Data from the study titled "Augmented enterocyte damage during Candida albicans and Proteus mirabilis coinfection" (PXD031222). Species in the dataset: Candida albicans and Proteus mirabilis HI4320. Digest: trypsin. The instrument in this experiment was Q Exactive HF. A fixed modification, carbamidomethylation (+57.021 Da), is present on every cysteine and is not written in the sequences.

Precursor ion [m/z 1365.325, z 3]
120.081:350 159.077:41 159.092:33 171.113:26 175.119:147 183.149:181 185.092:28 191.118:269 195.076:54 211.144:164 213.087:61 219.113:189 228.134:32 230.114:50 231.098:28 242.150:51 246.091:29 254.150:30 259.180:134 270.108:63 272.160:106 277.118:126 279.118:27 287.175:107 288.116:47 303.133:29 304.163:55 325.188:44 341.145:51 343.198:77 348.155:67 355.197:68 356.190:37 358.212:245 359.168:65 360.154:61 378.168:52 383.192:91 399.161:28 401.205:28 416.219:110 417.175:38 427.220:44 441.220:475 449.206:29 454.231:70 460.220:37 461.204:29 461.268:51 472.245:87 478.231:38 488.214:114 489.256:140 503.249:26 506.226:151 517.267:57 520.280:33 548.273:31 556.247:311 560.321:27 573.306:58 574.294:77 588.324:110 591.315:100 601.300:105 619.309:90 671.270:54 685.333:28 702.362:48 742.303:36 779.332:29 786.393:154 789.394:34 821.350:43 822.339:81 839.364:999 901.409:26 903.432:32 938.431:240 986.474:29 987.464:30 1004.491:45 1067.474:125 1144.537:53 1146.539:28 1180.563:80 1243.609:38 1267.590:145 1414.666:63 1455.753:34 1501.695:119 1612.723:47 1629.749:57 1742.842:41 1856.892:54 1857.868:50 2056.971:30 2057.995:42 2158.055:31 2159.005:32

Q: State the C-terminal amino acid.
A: R, that is, arginine.

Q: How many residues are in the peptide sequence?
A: It contains 36 residues.

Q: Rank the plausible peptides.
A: AFETGLPIFMVNSNTWQTSLNLQSFSLEVPADDHER
Confidence: near certain

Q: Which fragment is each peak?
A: 120.081 = imm(F); 159.077 = TG internal; 159.092 = imm(W); 171.113 = GL internal; 175.119 = y_1; 183.149 = LP-CO internal; 191.118 = a_2; 211.144 = LP internal; 213.087 = ET-H2O internal; 219.113 = b_2; 228.134 = LN internal; 230.114 = QT internal; 231.098 = ET internal; 242.150 = LQ internal; 254.150 = TGL-H2O internal; 270.108 = ETG-H2O internal; 272.160 = TGL internal; 277.118 = FE internal; 279.118 = FM internal; 288.116 = ETG internal; 303.133 = SNT internal; 304.163 = y_2; 348.155 = b_3; 356.190 = NLQ internal; 358.212 = PIF internal; 360.154 = FET-H2O internal; 378.168 = FET internal; 383.192 = VPAD internal; 401.205 = ETGL internal; 417.175 = NSNT internal; 441.220 = y_3; 449.206 = b_4; 461.204 = y_8-NH3++; 478.231 = a_5; 488.214 = b_5-H2O; 489.256 = PIFM internal; 506.226 = b_5; 556.247 = y_4; 588.324 = PIFMV internal; 591.315 = a_6; 601.300 = b_6-H2O; 619.309 = b_6; 671.270 = y_5; 702.362 = PIFMVN internal; 742.303 = y_6; 821.350 = y_7-H2O; 822.339 = y_7-NH3; 839.364 = y_7; 938.431 = y_8; 1067.474 = y_9; 1180.563 = y_10; 1267.590 = y_11; 1414.666 = y_12; 1501.695 = y_13; 1612.723 = y_14-NH3; 1629.749 = y_14; 1742.842 = y_15; 1856.892 = y_16; 2056.971 = y_18; 2158.055 = y_19

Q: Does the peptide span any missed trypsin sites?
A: No, none.